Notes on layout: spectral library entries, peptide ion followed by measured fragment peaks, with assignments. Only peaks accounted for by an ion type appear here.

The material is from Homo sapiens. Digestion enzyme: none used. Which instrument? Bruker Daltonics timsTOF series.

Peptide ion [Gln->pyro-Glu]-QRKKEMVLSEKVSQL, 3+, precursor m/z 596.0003
392.701[1.6] b6(2+)
557.316[1.1] y5-NH3
590.325[5.0] precursor-NH3(3+)
606.825[1.4] b10(2+)
653.364[1.2] b5
703.398[1.8] y6
720.394[1.4] b12(2+)
790.426[8.2] y7
883.479[5.8] b7
885.470[1.7] y8-H2O
903.517[5.5] y8
968.558[1.5] a8
996.548[5.6] b8
1083.611[3.8] b9
1654.883[4.0] b14
1785.977[100.0] precursor
Confidence in the match: 99%